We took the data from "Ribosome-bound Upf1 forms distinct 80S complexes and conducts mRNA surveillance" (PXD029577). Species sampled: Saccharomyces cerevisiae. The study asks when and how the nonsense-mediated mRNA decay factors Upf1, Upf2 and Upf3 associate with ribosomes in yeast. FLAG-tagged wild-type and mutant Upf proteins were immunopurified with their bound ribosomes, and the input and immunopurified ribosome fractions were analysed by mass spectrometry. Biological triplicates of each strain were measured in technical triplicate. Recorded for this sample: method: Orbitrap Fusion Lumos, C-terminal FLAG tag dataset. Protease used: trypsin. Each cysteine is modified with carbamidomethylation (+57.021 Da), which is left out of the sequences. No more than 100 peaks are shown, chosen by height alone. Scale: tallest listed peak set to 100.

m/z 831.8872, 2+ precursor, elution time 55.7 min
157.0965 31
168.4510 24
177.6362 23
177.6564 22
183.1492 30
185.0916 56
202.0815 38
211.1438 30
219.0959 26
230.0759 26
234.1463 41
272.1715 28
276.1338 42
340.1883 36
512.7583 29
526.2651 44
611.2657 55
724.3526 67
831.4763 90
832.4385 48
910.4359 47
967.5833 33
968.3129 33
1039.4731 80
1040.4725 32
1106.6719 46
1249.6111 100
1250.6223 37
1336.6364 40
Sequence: NDPSPIEWIFDDSK
Estimated probability: 0.99
Formula: C75H107N17O26
Monoisotopic mass: 1661.7573 Da
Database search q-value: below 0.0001
Neutral mass: 1661.760 Da
Annotation: 234.1463: y2; 611.2657: y5; 724.3526: y6; 910.4359: y7; 1039.4731: y8; 1249.6111: y10; 1336.6364: y11; 230.0759: b2; 202.0815: a2; 157.0965: PS-CO internal; 183.1492: PI-CO internal; 185.0916: PS internal; 211.1438: PI internal; 340.1883: PIE internal; 526.2651: PIEW internal; 1040.4725: y8 isotope; 1250.6223: y10 isotope